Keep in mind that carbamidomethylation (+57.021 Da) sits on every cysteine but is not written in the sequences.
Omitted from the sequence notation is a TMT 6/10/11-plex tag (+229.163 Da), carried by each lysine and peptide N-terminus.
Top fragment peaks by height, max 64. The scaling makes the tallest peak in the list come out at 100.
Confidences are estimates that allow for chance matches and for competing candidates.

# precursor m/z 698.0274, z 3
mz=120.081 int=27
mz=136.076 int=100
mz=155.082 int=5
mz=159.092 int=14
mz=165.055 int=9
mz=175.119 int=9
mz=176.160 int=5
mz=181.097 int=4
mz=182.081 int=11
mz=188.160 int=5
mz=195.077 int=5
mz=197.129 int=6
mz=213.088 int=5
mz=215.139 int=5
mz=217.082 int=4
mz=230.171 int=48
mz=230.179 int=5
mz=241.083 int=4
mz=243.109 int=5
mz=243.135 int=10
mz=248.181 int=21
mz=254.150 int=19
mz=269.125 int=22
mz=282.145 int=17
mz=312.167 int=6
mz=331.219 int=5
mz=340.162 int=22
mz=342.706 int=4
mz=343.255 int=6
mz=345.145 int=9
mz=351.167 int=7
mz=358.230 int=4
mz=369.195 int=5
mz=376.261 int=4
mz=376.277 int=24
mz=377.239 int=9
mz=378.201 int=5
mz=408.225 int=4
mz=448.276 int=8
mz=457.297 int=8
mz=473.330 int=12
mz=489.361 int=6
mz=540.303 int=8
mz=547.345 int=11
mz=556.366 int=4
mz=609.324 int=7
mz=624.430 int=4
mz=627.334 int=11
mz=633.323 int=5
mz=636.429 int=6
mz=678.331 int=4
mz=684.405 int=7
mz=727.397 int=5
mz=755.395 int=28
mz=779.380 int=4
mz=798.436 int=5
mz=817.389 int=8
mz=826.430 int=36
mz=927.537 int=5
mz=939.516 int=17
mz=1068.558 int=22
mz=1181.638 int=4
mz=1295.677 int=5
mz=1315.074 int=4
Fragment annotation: y1+ +Y (182.081); y2+ +Y (345.145); b1+ +F (377.239); b2+ +Y (540.303); b3+ +S (627.334); b4+ +Q (755.395); b5+ +A (826.430); b6+ +I (939.516); b7+ +E (1068.558); b8+ +L (1181.638); b9+ +N (1295.677); b3-H2O+ (609.324); a4+ (727.397); a5+ (798.436); int PG (155.082); int IE-CO (215.139); int GNA (243.109); int IE (243.135); int NPG (269.125); int PGNA (340.162); immonium F (120.081); immonium Y (136.076); tag ion (230.171)
Leading candidate: FYSQAIELNPGNAIYY
Estimated probability: 99%
Other possibilities: none
Formula: C96[13C]4H143N20[15N]O28
Calculated mass: 2091.0516 Da
Intensity explained: 58%
Bonds covered: 11 of 15
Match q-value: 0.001
Protein: Serine/threonine-protein phosphatase 5 (Ppp5c, Q60676)
Protein positions: 50-65
Taxon: Mus musculus

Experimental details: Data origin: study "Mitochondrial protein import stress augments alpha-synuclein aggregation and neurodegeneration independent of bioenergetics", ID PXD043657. Source organism: Mus musculus. The sample: material: spinal cord, Triton X-100 insoluble fraction; extract: 0.5% Triton X-100 insoluble fraction. The proteins were cleaved with trypsin. MS used: Orbitrap Fusion Lumos.